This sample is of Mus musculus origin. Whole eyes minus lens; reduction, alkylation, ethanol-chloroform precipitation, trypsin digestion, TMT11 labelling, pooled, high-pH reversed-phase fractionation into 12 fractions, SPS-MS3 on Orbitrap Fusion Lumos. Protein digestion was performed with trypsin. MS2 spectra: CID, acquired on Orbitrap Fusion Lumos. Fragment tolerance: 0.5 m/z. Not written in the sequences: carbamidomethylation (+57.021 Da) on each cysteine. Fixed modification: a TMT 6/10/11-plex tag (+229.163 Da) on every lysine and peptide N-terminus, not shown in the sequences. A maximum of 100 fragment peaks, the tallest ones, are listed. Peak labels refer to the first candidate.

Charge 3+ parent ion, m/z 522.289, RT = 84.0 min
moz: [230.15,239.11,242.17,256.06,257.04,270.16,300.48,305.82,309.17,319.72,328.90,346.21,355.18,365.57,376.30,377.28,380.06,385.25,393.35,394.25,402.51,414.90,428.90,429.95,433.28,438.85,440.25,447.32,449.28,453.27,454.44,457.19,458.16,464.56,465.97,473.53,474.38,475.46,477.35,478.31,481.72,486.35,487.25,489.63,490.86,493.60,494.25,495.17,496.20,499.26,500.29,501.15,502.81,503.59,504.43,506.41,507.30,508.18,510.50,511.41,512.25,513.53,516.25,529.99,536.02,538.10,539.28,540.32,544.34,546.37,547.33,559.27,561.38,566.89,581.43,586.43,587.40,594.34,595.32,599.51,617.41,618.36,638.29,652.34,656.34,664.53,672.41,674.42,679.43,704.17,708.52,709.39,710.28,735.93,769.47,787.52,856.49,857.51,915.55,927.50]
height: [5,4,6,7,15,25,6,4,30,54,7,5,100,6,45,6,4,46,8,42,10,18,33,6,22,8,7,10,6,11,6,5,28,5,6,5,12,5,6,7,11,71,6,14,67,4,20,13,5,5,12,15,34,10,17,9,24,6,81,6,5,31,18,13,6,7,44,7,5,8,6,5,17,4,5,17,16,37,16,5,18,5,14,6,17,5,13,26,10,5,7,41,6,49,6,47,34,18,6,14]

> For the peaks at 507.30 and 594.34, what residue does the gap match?
The peaks are 87.04 apart, matching serine (S) with residue mass 87.03.

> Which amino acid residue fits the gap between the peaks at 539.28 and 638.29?
The observed gap, 99.01, agrees with the residue mass of valine (V), 99.07.

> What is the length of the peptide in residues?
Its length is 10 residues.

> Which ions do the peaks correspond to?
- y1, 376.30
- y2, 507.30
- y3, 594.34
- y6, 927.50
- y7++, 513.53
- b3, 539.28
- b3++, 270.16
- b4, 638.29
- b4++, 319.72
- b5++, 355.18
- b7++, 486.35
- b8++, 529.99
- b9-H2O++, 586.43
- y5++ or b6++, 428.90
- y4 or b5, 709.39
- y5 or b6, 856.49
- precursor-H2O+++, 516.25
- y1 13C, 377.28
- y2 13C, 508.18
- b3 13C, 540.32

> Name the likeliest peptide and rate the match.
ATHVAFDSMK, 0.99

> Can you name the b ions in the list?
b3, b4, b5, b7 and b8.

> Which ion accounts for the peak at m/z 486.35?
The m/z 486.35 peak is b7++, meaning the first 7 residues (ATHVAFD), charge 2+.